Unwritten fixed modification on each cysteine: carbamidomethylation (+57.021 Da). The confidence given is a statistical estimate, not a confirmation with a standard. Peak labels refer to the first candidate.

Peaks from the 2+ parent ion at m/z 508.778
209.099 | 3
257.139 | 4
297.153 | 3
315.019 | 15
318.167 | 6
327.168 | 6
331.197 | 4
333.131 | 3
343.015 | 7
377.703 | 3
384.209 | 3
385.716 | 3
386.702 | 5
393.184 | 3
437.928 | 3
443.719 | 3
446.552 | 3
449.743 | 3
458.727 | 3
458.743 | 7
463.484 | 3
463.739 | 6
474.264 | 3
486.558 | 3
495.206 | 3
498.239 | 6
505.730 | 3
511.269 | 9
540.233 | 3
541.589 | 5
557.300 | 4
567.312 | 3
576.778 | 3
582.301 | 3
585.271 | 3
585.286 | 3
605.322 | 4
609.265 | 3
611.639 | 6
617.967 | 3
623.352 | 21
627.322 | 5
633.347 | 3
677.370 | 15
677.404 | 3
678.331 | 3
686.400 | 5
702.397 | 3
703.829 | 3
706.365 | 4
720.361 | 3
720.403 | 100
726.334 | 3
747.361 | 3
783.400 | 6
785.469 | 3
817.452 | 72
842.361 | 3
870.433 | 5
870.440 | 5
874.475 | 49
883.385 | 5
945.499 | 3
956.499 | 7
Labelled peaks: b4 297.153; y5 623.352; y6-H2O 702.397; y6 720.403; y7 817.452; y8 874.475; y9 945.499
Best match: AAGPPLTYAR
Confidence: 99%
Modifications: none
Calculated mass: 1015.5451 Da
Intensity explained: 51%
Source protein: ATP-grasp domain protein (CCNA_03848, A0A0H3CDC5)
Observed mass: 1015.541 Da
Order taken from the database: L6-R10

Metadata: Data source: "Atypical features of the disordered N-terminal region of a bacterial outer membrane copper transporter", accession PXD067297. Source organism: Caulobacter vibrioides NA1000. Sample conditions: strain: NA1000; medium: PYE. The protein sample was treated with trypsin for digestion. Instrument: timsTOF Pro.